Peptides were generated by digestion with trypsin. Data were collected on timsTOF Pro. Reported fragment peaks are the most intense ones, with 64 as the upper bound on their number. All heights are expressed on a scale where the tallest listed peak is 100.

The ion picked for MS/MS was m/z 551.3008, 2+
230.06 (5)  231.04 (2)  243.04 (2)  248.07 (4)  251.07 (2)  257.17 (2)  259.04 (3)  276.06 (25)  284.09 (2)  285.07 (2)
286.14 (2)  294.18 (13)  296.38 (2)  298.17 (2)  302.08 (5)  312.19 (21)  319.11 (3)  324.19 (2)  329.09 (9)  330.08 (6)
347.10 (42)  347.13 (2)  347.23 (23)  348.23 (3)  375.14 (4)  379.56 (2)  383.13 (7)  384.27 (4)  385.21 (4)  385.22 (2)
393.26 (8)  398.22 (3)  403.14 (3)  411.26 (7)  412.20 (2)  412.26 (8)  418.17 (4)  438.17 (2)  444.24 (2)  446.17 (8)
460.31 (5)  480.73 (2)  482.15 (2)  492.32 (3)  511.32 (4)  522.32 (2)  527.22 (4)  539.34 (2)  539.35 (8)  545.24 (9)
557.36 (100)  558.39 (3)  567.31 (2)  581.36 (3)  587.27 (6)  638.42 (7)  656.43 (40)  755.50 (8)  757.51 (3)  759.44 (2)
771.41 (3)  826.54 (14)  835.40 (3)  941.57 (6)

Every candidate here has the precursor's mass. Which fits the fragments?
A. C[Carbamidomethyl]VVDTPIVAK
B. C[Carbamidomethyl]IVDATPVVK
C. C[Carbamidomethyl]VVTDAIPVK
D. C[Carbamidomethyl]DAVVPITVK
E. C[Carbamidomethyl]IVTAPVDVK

D, C[Carbamidomethyl]DAVVPITVK.

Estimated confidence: 99%
Marked peaks: [(347.23, "y3"), (460.31, "y4"), (557.36, "y5"), (656.43, "y6"), (755.50, "y7"), (826.54, "y8"), (941.57, "y9"), (276.06, "b2"), (347.10, "b3"), (446.17, "b4"), (545.24, "b5"), (539.35, "y5-H2O"), (638.42, "y6-H2O"), (329.09, "b3-H2O"), (527.22, "b5-H2O"), (248.07, "a2"), (319.11, "a3"), (418.17, "a4"), (286.14, "int. DAV"), (294.18, "int. PIT-H2O"), (312.19, "int. PIT"), (385.21, "int. DAVV"), (411.26, "int. VPIT")]